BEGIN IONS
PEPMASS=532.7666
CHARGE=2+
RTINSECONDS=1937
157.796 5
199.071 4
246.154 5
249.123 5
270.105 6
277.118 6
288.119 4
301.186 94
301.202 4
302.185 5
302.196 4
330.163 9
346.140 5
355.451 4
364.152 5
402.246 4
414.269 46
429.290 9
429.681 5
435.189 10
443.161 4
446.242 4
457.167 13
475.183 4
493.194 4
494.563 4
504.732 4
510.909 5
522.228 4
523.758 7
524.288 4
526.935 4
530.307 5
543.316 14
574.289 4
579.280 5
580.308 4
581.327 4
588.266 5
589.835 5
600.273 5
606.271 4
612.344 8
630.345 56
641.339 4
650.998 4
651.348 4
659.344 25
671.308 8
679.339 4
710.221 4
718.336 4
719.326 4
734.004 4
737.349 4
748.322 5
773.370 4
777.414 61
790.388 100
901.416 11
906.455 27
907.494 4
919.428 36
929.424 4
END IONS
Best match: GTEFSELPGK
Confidence in the match: 99%
Calculated mass: 1063.5186 Da | Protein match: Nestin (NES, P48681) | Organism: Homo sapiens | Neutral mass: 1063.519 Da | Specificity: one end was not made by the enzyme | Order not shown by the fragments: G1-T2, P8-K10
Peaks accounted for: y3 at 301.186, y4 at 414.269, y5 at 543.316, y6 at 630.345, y7 at 777.414, y8 at 906.455, b3 at 288.119, b4 at 435.189, b5 at 522.228, y6-H2O at 612.344, b3-H2O at 270.105, parent-H2O²⁺ at 523.758, int(EF-CO) at 249.123, int(EF) at 277.118, int(SEL) at 330.163, int(EFS-H2O) at 346.140, int(EFS) at 364.152, int(EFSE) at 493.194

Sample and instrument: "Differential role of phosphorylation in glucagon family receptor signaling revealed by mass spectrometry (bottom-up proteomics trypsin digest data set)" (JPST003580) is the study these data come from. This sample is of Homo sapiens origin. Experimental condition: strain: FreeStyle 293-F; material: cells; treatment: vehicle (DMSO); time: 10 min. The enzyme used for digestion was trypsin.